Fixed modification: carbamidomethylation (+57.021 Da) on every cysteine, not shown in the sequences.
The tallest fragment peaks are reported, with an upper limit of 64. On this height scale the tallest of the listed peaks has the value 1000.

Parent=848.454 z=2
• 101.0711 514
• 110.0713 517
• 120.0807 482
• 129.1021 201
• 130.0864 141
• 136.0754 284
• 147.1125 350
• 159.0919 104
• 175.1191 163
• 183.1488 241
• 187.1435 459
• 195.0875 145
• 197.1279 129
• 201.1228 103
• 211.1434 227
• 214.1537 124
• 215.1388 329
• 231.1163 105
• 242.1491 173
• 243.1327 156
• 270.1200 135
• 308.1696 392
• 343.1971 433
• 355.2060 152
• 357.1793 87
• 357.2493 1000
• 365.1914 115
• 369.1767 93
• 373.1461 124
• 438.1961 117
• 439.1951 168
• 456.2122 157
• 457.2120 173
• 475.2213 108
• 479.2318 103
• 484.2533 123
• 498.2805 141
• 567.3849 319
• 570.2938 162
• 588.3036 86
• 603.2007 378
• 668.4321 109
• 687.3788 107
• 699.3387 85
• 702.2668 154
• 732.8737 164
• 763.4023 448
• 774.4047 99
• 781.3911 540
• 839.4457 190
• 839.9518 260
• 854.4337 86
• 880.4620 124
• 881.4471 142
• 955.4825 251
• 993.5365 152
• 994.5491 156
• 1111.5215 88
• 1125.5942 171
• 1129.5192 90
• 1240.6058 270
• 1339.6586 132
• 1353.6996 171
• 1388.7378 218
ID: LGHGNSSDLFTPLPIK (confident)
PTMs: none
Chemical formula: C77H122N20O23
Explained intensity: 38%
Bonds covered: 8 of 15
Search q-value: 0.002
Species: Arabidopsis thaliana
Neutral mass: 1694.893 Da
Order not shown by the fragments: L1-G2, S6-F10, P12-L13, P14-I15
Annotation:
147.1125 y1
357.2493 y3
567.3849 y5
668.4321 y6
1388.7378 y13
763.4023 y14^2+
308.1696 b3
365.1914 b4
479.2318 b5
1129.5192 b11
1339.6586 b13
129.1021 y1-H2O
130.0864 y1-NH3
1111.5215 b11-H2O
839.4457 precursor-H2O^2+
110.0713 H immonium
120.0807 F immonium
839.9518 precursor-H2O^2+ isotope

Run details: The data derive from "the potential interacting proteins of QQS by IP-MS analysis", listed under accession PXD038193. This sample is of Arabidopsis thaliana origin. Cleavage enzyme: trypsin. The instrument in this experiment was LTQ; ions were fragmented by HCD.